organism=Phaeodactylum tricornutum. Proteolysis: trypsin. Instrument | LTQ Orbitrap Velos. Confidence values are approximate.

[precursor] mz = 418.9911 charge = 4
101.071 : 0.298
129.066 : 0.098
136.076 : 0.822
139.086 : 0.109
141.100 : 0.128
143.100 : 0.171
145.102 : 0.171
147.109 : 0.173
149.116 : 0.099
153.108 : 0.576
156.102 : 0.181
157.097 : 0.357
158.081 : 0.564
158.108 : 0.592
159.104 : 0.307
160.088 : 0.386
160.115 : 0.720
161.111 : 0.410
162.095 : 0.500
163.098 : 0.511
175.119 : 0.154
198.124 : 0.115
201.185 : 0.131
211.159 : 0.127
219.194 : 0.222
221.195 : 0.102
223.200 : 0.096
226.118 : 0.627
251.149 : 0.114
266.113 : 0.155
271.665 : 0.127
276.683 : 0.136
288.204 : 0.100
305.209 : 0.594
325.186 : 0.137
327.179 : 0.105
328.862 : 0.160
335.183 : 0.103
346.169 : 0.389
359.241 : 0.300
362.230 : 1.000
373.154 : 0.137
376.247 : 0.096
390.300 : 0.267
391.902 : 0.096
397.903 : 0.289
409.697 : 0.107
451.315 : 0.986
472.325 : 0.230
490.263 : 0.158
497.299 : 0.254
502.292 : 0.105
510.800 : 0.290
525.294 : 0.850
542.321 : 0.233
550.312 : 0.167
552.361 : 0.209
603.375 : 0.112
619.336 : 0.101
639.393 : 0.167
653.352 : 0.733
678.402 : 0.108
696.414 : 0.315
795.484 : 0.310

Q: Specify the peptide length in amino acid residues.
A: It contains 10 residues.

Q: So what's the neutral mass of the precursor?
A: 1671.935 Da. Working: subtract the proton mass 1.00728 from the m/z, then multiply by 4.

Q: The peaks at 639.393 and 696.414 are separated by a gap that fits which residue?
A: gap=57.021; residue=glycine (G); residue mass=57.021

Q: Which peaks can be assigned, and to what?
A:
451.315 → y1
552.361 → y2
276.683 → y2(2+)
639.393 → y3
696.414 → y4
795.484 → y5
510.800 → y7(2+)
362.230 → b1
525.294 → b2
653.352 → b3
678.402 → y4-18
497.299 → a2
325.186 → int(PQV)
101.071 → immonium Q
136.076 → immonium Y
305.209 → whole tag

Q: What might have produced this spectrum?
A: [iTRAQ8plex]-GYQPQVGSTK[iTRAQ8plex] (99%)

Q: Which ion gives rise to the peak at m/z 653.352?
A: The peak at m/z 653.352 is b3: the first 3 residues (GYQ), charge 1+.

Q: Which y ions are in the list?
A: y1, y2, y3, y4, y5 and y7.